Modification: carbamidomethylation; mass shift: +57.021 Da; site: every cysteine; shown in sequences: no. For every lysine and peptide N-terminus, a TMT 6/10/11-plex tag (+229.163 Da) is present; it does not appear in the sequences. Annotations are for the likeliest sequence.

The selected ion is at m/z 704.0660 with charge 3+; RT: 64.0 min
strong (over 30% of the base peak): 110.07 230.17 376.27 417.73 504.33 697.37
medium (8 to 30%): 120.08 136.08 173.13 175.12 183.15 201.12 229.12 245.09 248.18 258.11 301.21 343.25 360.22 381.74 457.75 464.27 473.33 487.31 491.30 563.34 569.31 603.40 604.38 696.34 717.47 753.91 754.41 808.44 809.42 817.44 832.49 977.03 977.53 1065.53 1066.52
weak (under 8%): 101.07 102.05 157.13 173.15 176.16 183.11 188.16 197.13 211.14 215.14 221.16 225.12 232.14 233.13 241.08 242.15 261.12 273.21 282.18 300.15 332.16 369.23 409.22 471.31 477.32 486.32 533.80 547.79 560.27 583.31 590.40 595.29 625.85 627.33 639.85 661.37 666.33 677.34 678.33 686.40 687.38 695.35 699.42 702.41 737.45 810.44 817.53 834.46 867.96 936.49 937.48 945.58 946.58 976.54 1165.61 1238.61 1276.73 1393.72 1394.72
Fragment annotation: y1+ +K at 376.27 | y2+ +D at 491.30 | y3+ +I at 604.38 | y4+ +L at 717.47 | y5+ +D at 832.49 | y6+ +L at 945.58 | y9+ +PYA at 1276.73 | b1+ +A at 301.21 | b2+ +Y at 464.27 | b3+ +V at 563.34 | b4++ +R at 360.22 | b5+ +D at 834.46 | b5++ at 417.73 | b7++ +PY at 547.79 | b8+ +A at 1165.61 | b8++ at 583.31 | b9++ +L at 639.85 | b10+ +D at 1393.72 | b10++ at 697.37 | b11++ +L at 753.91 | b12++ +I at 810.44 | b13++ +D at 867.96 | y10-H2O++ at 687.38 | b4-NH3+ at 702.41 | b5-NH3+ at 817.44 | b5-NH3++ at 409.22 | b6-NH3++ at 457.75 | a1+ at 273.21 | int. LD-CO at 201.12 | int. LD at 229.12 | int. PY-CO at 233.13 | int. PY at 261.12 | int. ALD at 300.15 | int. PYA at 332.16 | int. PYALD at 560.27 | Imm-Y at 136.08 | intact tag at 230.17 | b11++ M+1 at 754.41 | y6+ M+1 at 946.58 | b10+ M+1 at 1394.72
Suggested sequence: AYVRDPYALDLIDK, confident, 99%
Mass error: -5.4 ppm; Matched intensity: 56%; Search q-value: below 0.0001; Order not fixed by the main ion series: P6-Y7

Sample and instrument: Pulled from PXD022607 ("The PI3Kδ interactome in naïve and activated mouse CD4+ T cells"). organism=Mus musculus. Recorded for this sample: material: CD4+ T cell blasts; extract: streptavidin affinity purification; mixed: p110δ-AviTag vs control pull-down, unstimulated vs TCR-stimulated. The digest was prepared with trypsin. MS/MS on Q Exactive Plus, fragmentation by HCD.